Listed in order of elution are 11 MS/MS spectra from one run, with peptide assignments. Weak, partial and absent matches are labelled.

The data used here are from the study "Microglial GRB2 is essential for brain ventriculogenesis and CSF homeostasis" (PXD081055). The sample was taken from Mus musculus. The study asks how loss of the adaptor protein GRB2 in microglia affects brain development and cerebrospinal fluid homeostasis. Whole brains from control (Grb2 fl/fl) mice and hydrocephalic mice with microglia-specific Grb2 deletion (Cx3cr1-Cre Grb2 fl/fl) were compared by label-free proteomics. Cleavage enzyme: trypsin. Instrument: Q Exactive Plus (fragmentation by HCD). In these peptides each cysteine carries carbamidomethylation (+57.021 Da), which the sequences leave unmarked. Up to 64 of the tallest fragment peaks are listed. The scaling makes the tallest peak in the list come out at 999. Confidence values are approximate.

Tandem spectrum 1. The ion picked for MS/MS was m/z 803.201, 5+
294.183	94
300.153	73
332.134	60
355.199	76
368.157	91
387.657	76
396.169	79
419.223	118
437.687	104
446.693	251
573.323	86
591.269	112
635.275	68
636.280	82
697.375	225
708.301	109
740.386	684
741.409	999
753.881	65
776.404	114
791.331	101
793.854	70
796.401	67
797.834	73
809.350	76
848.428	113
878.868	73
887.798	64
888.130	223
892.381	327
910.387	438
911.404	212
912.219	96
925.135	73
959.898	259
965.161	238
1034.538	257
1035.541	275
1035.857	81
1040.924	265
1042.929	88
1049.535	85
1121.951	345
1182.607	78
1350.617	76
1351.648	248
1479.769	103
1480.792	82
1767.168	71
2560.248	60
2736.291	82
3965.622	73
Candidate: HTEPNETTPLTEPEKGPVETKSEPPESEAKPAPTEVK with an M+1 precursor
Confidence in the match: very likely
Assigned peaks:
- 573.32: y5
- 741.41: y7 +PA
- 1479.77: y14
- 740.39: y14++
- 848.43: y16++ +SE
- 887.80: y25+++
- 1034.54: y29+++
- 368.16: b3 +HTE
- 708.30: b6 +PNE
- 809.35: b7 +T
- 910.39: b8 +T
- 1350.62: b12
- 796.40: y15-NH3++
- 791.33: b7-H2O
- 396.17: b7-H2O++
- 892.38: b8-H2O
- 446.69: b8-H2O++
- 300.15: int(TTP)
- 355.20: int(PEK)
- 888.13: y25+++ 13C

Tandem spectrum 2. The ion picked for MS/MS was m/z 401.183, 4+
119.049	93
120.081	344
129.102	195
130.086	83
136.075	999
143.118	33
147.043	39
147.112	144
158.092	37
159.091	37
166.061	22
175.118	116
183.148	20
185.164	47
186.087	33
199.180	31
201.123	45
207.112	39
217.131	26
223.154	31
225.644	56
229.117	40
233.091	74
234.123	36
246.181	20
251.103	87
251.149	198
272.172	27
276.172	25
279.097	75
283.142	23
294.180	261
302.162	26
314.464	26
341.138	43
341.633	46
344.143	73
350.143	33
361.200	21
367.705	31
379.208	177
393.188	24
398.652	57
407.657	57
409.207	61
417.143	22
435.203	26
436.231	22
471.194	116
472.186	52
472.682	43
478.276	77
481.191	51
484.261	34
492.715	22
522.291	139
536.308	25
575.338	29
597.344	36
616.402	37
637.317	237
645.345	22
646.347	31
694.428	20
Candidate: LHQVYFDAPSCVK + a calcium ion in place of two protons (+37.947 Da) (site open)
Confidence in the match: very likely
Assigned peaks:
- 147.11: y1 +K
- 246.18: y2 +V
- 407.66: y7++
- 481.19: y8++ +F
- 251.15: b2 +LH
- 379.21: b3 +Q
- 478.28: b4 +V
- 471.19: b7++ +YFD[Cation:Ca]
- 129.10: y1-H2O
- 130.09: y1-NH3
- 398.65: y7-H2O++
- 472.19: y8-H2O++
- 472.68: y8-NH3++
- 361.20: b3-H2O
- 223.15: a2
- 120.08: imm(F)
- 136.08: imm(Y)

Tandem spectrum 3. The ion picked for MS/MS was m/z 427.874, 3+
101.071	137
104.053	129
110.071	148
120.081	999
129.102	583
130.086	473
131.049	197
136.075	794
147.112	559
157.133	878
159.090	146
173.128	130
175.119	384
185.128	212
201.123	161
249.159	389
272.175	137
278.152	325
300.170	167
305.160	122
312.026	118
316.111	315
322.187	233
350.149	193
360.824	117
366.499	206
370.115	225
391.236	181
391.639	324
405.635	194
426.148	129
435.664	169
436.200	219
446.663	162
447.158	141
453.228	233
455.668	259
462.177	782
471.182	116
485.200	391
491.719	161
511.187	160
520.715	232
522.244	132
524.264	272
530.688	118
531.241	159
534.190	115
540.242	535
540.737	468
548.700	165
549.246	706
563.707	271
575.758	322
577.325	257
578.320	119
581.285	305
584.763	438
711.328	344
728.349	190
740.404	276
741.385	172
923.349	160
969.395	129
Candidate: LAPEVMEDLVK with a calcium ion in place of two protons (+37.947 Da) (unlocalised)
Confidence in the match: likely
Assigned peaks:
- 147.11: y1 +K
- 436.20: y7++
- 549.25: y9++ +PE
- 366.50: y9+++
- 584.76: y10++ +A
- 185.13: b2 +LA
- 923.35: b8
- 129.10: y1-H2O
- 130.09: y1-NH3
- 491.72: y8-H2O++
- 540.24: y9-H2O++
- 540.74: y9-NH3++
- 575.76: y10-H2O++
- 157.13: a2
- 104.05: imm(M)

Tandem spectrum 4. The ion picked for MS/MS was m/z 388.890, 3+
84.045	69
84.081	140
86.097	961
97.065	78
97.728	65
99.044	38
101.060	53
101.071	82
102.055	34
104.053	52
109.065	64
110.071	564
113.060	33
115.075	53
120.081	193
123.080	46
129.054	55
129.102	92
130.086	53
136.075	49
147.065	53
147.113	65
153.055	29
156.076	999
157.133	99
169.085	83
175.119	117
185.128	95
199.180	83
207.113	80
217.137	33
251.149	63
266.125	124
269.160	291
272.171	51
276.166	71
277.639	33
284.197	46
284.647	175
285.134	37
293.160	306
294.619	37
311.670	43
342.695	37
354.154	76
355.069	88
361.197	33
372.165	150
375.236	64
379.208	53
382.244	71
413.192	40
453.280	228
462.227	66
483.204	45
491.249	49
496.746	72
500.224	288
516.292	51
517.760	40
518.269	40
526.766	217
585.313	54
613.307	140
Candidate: SFHQLVALLH
Confidence in the match: near certain
Assigned peaks:
- 156.08: y1 +H
- 269.16: y2 +L
- 382.24: y3 +L
- 453.28: y4 +A
- 372.17: b3 +SFH
- 500.22: b4 +Q
- 613.31: b5 +L
- 251.15: y2-H2O
- 354.15: b3-H2O
- 207.11: a2
- 585.31: a5
- 157.13: int(AL-CO)
- 185.13: int(AL)
- 266.13: int(HQ)
- 284.20: int(LVA)
- 285.13: int(FH)
- 379.21: int(HQL)
- 413.19: int(FHQ)
- 84.05: imm(Q-NH3)
- 86.10: imm(L/I)
- 101.07: imm(Q)
- 110.07: imm(H)
- 120.08: imm(F)

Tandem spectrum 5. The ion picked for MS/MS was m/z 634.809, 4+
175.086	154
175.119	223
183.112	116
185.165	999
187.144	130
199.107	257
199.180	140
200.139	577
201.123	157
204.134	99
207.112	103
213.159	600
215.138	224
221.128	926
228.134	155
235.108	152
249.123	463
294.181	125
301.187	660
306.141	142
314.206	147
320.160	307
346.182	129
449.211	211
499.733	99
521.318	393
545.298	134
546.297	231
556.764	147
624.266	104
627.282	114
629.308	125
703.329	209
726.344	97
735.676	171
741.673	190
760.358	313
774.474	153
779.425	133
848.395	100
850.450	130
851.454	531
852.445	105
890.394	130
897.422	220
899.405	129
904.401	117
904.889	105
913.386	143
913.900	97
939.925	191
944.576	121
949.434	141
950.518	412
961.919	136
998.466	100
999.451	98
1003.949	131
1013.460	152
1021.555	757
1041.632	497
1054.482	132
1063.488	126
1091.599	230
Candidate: VLTPTQVMNRPSSISWDGLDPGK, carrying a calcium ion in place of two protons (+37.947 Da) at an undetermined site
Confidence in the match: toss-up
Assigned peaks:
- 204.13: y2 +GK
- 301.19: y3 +P
- 624.27: y6 +GLD[Cation:Ca]
- 899.41: y16++
- 1063.49: y19++ +TQV
- 741.67: y20+++ +P
- 213.16: b2 +VL
- 314.21: b3 +T
- 890.39: y16-H2O++
- 939.93: y17-H2O++
- 1003.95: y18-H2O++
- 1054.48: y19-H2O++
- 185.17: a2

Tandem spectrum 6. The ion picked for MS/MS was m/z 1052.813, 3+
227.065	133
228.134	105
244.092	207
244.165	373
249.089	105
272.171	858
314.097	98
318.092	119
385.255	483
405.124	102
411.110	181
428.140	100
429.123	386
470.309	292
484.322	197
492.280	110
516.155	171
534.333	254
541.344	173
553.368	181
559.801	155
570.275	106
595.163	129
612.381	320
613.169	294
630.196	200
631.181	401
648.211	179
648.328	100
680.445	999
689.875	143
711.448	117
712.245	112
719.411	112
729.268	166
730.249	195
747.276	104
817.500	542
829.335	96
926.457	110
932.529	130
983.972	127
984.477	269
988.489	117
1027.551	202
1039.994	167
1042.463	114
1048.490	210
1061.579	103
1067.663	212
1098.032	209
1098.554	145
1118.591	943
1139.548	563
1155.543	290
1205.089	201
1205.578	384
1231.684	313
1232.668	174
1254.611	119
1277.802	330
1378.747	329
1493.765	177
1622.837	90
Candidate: QDSDSDVVDVEDTEQDFIGEDHPVVIPR with an M+1 precursor
Confidence in the match: near certain
Assigned peaks:
- 272.17: y2 +PR
- 385.26: y3 +I
- 484.32: y4 +V
- 680.45: y6 +PV
- 817.50: y7 +H
- 932.53: y8 +D
- 1061.58: y9 +E
- 1118.59: y10 +G
- 559.80: y10++
- 1231.68: y11 +I
- 1378.75: y12 +F
- 689.88: y12++
- 1493.77: y13 +D
- 926.46: y16++ +TEQ
- 983.97: y17++ +D
- 1048.49: y18++ +E
- 1098.03: y19++ +V
- 1155.54: y20++ +D
- 1205.09: y21++ +V
- 1254.61: y22++ +V
- 244.09: b2 +QD
- 648.21: b6
- 747.28: b7 +V
- 1039.99: y18-NH3++
- 227.07: b2-NH3
- 314.10: b3-NH3
- 428.14: b4-H2O
- 429.12: b4-NH3
- 516.16: b5-NH3
- 630.20: b6-H2O
- 631.18: b6-NH3
- 729.27: b7-H2O
- 730.25: b7-NH3
- 318.09: int(DSD)
- 405.12: int(DSDS)
- 984.48: y17++ 13C

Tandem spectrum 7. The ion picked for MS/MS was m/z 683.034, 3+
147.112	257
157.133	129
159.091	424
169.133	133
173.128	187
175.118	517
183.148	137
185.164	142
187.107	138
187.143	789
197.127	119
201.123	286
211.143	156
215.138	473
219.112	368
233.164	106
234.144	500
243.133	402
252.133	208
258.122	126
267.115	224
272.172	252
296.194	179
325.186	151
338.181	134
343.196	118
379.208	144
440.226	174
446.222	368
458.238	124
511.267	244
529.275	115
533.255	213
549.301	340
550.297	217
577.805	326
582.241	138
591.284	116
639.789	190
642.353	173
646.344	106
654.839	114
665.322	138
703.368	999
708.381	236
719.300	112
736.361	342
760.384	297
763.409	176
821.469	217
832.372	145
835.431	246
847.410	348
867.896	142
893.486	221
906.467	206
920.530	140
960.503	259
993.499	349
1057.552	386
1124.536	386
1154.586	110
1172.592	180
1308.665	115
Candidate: LSLWAAPPGPPLSGGLSPDSK
Confidence in the match: near certain
Assigned peaks:
- 147.11: y1 +K
- 234.14: y2 +S
- 446.22: y4 +PD
- 533.26: y5 +S
- 646.34: y6 +L
- 703.37: y7 +G
- 760.38: y8 +G
- 847.41: y9 +S
- 960.50: y10 +L
- 1057.55: y11 +P
- 529.28: y11++
- 1154.59: y12 +P
- 577.81: y12++
- 1308.67: y14 +PG
- 654.84: y14++
- 201.12: b2 +LS
- 642.35: b6
- 893.49: b9 +PPG
- 258.12: y5-H2O++
- 296.19: b3-H2O
- 173.13: a2
- 252.13: int(PPG)
- 458.24: int(SLWA)
- 549.30: int(PGPPLS)
- 159.09: imm(W)

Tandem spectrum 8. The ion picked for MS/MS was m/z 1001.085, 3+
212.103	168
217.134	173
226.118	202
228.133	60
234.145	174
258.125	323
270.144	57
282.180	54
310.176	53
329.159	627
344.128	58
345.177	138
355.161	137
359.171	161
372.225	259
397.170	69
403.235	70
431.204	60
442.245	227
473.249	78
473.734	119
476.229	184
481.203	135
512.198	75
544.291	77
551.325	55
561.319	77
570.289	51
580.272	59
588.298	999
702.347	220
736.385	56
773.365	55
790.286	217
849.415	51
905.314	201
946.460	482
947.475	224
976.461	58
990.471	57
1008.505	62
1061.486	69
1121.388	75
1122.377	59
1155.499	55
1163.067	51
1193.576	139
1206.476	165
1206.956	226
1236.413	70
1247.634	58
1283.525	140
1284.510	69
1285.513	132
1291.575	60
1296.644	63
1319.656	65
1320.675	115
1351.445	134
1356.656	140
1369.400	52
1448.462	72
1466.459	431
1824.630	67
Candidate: AWALFPPSDDYDDTDDDDPFNPQESK with an M+1 precursor
Confidence in the match: very likely
Assigned peaks:
- 234.15: y2 +SK
- 588.30: y5 +PQE
- 702.35: y6 +N
- 849.42: y7 +F
- 946.46: y8 +P
- 473.73: y8++
- 1061.49: y9 +D
- 1206.48: y21++
- 258.13: b2 +AW
- 329.16: b3 +A
- 442.25: b4 +L
- 345.18: y3-H2O
- 570.29: y5-H2O
- 355.16: int(PQE)
- 359.17: int(PFN)
- 397.17: int(PPSD)
- 512.20: int(PPSDD)

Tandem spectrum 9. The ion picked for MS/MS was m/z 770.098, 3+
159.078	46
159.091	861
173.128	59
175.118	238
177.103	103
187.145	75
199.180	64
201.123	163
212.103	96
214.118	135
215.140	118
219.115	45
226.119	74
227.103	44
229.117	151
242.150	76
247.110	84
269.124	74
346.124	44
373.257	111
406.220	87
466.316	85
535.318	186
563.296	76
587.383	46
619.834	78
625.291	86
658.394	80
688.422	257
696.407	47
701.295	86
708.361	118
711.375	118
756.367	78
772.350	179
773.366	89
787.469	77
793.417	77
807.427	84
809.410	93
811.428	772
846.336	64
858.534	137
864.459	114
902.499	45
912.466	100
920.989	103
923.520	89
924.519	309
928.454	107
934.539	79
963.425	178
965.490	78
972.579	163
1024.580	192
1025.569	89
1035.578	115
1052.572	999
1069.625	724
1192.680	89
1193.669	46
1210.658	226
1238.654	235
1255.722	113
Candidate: RPLVTEDIQWPNGITLDLVK with an M+1 precursor
Confidence in the match: near certain
Assigned peaks:
- 587.38: y5
- 688.42: y6 +T
- 858.53: y8 +GI
- 972.58: y9 +N
- 1069.63: y10 +P
- 535.32: y10++
- 1255.72: y11 +W
- 466.32: b4
- 696.41: b6 +TE
- 811.43: b7 +D
- 406.22: b7++
- 924.52: b8 +I
- 1052.57: b9 +Q
- 1238.65: b10 +W
- 619.83: b10++
- 175.12: b3-H2O++
- 793.42: b7-H2O
- 1024.58: a9
- 1210.66: a10
- 173.13: int(VT-CO)
- 187.15: int(IT-CO)
- 201.12: int(VT)
- 212.10: int(PN)
- 215.14: int(IT)
- 229.12: int(DI)
- 242.15: int(IQ)
- 269.12: int(PNG)
- 346.12: int(TED)
- 159.09: imm(W)

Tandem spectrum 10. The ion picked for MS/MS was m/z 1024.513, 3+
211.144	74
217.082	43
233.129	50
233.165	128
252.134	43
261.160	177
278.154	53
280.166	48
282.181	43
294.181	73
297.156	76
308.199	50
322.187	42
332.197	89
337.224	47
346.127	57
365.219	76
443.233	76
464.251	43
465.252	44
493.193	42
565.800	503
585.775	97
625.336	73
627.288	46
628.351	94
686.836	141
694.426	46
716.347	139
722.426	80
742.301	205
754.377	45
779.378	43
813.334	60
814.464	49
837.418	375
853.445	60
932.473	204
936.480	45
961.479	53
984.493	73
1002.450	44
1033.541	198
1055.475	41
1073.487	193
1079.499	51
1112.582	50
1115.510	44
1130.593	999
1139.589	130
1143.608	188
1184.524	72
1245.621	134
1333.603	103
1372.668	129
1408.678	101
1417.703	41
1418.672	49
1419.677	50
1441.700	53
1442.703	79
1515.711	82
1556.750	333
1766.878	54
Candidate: IFSEESVPLFGPPLPSPPVFTDHQEFR with an M+2 precursor
Confidence in the match: very likely
Assigned peaks:
- 322.19: y2 +FR
- 716.35: y5 +HQE
- 1079.50: y8 +FTD
- 1372.67: y11 +PPV
- 686.84: y11++
- 1556.75: y13 +PS
- 1766.88: y15 +PL
- 932.47: y16++ +P
- 1139.59: y20++
- 261.16: b2 +IF
- 1441.70: y12-H2O
- 233.17: a2
- 252.13: int(GPP)
- 294.18: int(PPV)
- 308.20: int(PPL)
- 346.13: int(SEE)
- 365.22: int(GPPL)
- 493.19: int(FSEE)
- 625.34: int(PSPPVF)
- 1442.70: y12-H2O 13C

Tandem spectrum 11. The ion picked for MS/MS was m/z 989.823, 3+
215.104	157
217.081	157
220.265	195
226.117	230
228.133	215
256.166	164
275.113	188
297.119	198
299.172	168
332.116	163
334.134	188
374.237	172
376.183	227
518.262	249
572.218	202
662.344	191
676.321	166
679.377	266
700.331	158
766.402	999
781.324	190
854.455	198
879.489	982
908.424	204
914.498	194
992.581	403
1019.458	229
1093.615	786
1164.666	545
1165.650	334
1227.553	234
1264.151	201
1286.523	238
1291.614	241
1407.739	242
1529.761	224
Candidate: LDFAASAYDTATDFAGNAATLLSYAAAGVK with an M+1 precursor
Confidence in the match: likely
Lower-ranked matches: LDFAASAYDTATDFAGN[Deamidated]AATLLSYAAAGVK (long shot)
A deamidated peptide is hard to tell from a heavier isotope of the unmodified one.
Assigned peaks for the first candidate:
- 374.24: y4
- 679.38: y7 +YAA
- 766.40: y8 +S
- 879.49: y9 +L
- 992.58: y10 +L
- 1093.62: y11 +T
- 1164.67: y12 +A
- 376.18: b3 +LDF
- 518.26: b5 +AA
- 676.32: b7 +SA
- 1227.55: b12
- 662.34: y7-NH3
- 217.08: int(DT)
- 228.13: int(AGV)
- 299.17: int(AAGV)